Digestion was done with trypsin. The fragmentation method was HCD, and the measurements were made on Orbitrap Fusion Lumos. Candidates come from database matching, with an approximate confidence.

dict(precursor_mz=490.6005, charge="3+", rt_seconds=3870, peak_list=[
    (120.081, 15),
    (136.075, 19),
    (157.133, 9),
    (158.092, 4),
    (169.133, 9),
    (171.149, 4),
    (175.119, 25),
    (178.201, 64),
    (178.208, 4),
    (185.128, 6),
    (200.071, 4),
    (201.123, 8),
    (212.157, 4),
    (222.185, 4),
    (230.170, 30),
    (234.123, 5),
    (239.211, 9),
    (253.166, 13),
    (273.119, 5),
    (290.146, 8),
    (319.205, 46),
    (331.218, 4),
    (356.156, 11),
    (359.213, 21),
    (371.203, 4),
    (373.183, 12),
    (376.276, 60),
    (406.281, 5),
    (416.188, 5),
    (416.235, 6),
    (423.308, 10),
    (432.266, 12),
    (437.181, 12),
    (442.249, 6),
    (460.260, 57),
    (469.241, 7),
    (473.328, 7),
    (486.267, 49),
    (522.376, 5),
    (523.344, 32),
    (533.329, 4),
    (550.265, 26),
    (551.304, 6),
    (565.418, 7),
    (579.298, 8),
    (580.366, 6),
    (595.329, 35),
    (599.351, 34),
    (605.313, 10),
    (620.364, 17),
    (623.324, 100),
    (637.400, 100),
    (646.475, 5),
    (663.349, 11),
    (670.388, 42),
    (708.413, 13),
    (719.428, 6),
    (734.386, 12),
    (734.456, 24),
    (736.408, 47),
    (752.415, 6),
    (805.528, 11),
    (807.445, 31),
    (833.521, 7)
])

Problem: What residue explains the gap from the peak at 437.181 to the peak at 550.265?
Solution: The observed gap, 113.084, agrees with the residue mass of leucine or isoleucine (L/I), 113.084.

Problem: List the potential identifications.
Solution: [+229.1629]-ETYLAILM[+15.9949]DR
Reliability: secure

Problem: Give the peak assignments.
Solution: 175.12 (y1), 290.15 (y2), 437.18 (y3), 550.27 (y4), 663.35 (y5), 734.39 (y6), 359.21 (b1), 460.26 (b2), 623.32 (b3), 736.41 (b4), 807.45 (b5), 158.09 (y1-NH3), 273.12 (y2-NH3), 373.18 (y3-CH4SO), 486.27 (y4-CH4SO), 599.35 (y5-CH4SO), 670.39 (y6-CH4SO), 442.25 (b2-H2O), 605.31 (b3-H2O), 331.22 (a1), 432.27 (a2), 595.33 (a3), 708.41 (a4), 136.08 (Y immonium), 230.17 (intact tag)